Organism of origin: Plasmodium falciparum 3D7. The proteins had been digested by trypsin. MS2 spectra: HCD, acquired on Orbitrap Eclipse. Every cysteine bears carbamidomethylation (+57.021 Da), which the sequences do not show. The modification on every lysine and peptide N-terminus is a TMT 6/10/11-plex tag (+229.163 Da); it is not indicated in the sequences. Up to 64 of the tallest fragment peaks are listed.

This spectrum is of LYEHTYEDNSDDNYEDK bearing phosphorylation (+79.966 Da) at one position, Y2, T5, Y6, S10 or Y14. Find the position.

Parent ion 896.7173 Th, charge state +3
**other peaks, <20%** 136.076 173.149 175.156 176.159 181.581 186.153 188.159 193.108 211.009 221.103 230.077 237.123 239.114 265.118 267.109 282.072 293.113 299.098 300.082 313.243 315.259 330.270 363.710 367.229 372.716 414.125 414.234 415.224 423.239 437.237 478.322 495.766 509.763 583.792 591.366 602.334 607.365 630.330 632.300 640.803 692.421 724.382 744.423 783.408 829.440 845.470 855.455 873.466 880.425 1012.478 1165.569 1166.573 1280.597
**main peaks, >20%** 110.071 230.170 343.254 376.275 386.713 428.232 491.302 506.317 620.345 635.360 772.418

So it is S10: LYEHTYEDNS[Phospho]DDNYEDK. When tested against b8^2 at 640.803, b7 at 1165.569 and b8 at 1280.597, the placement at S10 holds and the placement at Y6 does not. Modification at S10 explains y4 at 783.408 and y6 at 1012.478; modification at Y14 does not. The fragment evidence, b5^2 at 437.237, b8^2 at 640.803 and b5 at 873.466, agrees with S10 but not with T5.

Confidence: very strong
Peaks accounted for:
imm. H: 110.071
imm. Y: 136.076
int(HT-H2O): 221.103
int(DN): 230.077
intact tag: 230.170
int(TY-CO): 237.123
int(HT): 239.114
int(TY): 265.118
int(EH): 267.109
int(YE): 293.113
a1: 315.259
b1: 343.254
y1: 376.275
b4^2: 386.713
b5-H2O^2: 428.232
b5^2: 437.237
a2: 478.322
y2: 491.302
b2: 506.317
b6-H2O^2: 509.763
y3-H2O: 602.334
a3: 607.365
y3: 620.345
b3: 635.360
b8^2: 640.803
a4: 744.423
b4: 772.418
y4: 783.408
a5: 845.470
b5-H2O: 855.455
b5: 873.466
y5-NH3: 880.425
y6: 1012.478
b7: 1165.569
b7 M+1: 1166.573
b8: 1280.597